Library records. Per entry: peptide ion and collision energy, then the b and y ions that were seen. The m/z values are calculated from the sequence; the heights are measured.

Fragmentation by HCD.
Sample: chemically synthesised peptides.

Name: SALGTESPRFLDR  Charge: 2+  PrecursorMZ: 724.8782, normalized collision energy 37
[159.076, 26] (b(2))
[175.119, 100] (y(1))
[272.160, 12] (b(3))
[290.146, 5] (y(2))
[329.182, 2] (b(4))
[402.230, 9] (y(6)++)
[403.230, 5] (y(3))
[445.746, 29] (y(7)++)
[510.267, 4] (y(8)++)
[550.298, 12] (y(4))
[589.302, 9] (y(10)++)
[645.844, 12] (y(11)++)
[681.362, 4] (y(12)++)
[899.458, 5] (b(9))
[1019.527, 2] (y(8))
[1159.611, 3] (b(11))
[1274.638, 41] (b(12))

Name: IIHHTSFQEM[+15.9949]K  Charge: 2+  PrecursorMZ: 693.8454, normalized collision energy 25
[147.113, 4] (y(1))
[294.148, 10] (y(2))
[364.234, 33] (b(3))
[423.191, 4] (y(3))
[501.293, 9] (b(4))
[512.232, 5] (y(8)++)
[547.275, 3] (b(9)++)
[580.761, 100] (y(9)++)
[602.341, 7] (b(5))
[620.793, 8] (b(10)++)
[637.303, 13] (y(10)++)
[689.373, 2] (b(6))
[785.350, 7] (y(6))
[886.398, 19] (y(7))
[964.500, 5] (b(8))
[1023.456, 31] (y(8))
[1093.542, 8] (b(9))
[1160.515, 6] (y(9))

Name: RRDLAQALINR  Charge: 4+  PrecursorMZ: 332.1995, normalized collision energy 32
[175.119, 49] (y(1))
[214.622, 28] (b(3)++)
[271.164, 11] (b(4)++)
[289.162, 37] (y(2))
[306.682, 33] (b(5)++)
[357.716, 5] (y(6)++)
[370.712, 100] (b(6)++)
[393.235, 4] (y(7)++)
[402.246, 76] (y(3))
[406.230, 19] (b(7)++)
[449.777, 4] (y(8)++)
[507.291, 12] (y(9)++)
[515.330, 8] (y(4))
[612.358, 5] (b(5))
[740.416, 7] (b(6))

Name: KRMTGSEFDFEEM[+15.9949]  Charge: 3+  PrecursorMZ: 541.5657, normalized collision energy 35
[166.053, 100] (y(1))
[285.203, 1] (b(2))
[295.096, 1] (y(2))
[331.176, 2] (b(6)++)
[395.697, 2] (b(7)++)
[469.232, 2] (b(8)++)
[526.745, 7] (b(9)++)
[574.313, 1] (b(5))
[600.279, 2] (b(10)++)
[661.345, 1] (b(6))
[664.801, 1] (b(11)++)
[729.322, 1] (b(12)++)
[790.388, 2] (b(7))
[937.456, 1] (b(8))
[1052.483, 3] (b(9))
[1328.594, 1] (b(11))

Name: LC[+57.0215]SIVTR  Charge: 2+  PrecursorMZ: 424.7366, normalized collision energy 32
[175.119, 11] (y(1))
[274.122, 11] (b(2))
[276.167, 9] (y(2))
[361.154, 4] (b(3))
[368.195, 3] (y(6)++)
[375.235, 17] (y(3))
[488.319, 14] (y(4))
[575.351, 100] (y(5))
[735.382, 52] (y(6))

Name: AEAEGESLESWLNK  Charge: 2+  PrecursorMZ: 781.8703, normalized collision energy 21
[147.113, 18] (y(1))
[201.087, 99] (b(2))
[261.156, 60] (y(2))
[272.124, 57] (b(3))
[374.240, 47] (y(3))
[401.167, 56] (b(4))
[458.188, 12] (b(5))
[560.319, 27] (y(4))
[581.791, 3] (y(10)++)
[587.231, 42] (b(6))
[646.312, 17] (y(11)++)
[647.351, 60] (y(5))
[674.263, 16] (b(7))
[681.830, 100] (y(12)++)
[746.352, 8] (y(13)++)
[776.394, 61] (y(6))
[787.347, 19] (b(8))
[889.478, 29] (y(7))
[916.389, 21] (b(9))
[976.510, 75] (y(8))
[1003.421, 9] (b(10))
[1105.552, 19] (y(9))
[1162.574, 81] (y(10))
[1189.501, 8] (b(11))
[1291.616, 27] (y(11))
[1302.585, 12] (b(12))
[1362.654, 28] (y(12))
[1416.628, 5] (b(13))

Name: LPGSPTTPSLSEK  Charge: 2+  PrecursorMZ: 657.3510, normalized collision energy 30
[147.113, 29] (y(1))
[211.144, 26] (b(2))
[268.166, 13] (b(3))
[355.198, 21] (b(4))
[480.256, 14] (y(9)++)
[523.772, 13] (y(10)++)
[600.809, 100] (y(12)++)
[660.356, 18] (y(6))
[959.504, 56] (y(9))
[1103.558, 18] (y(11))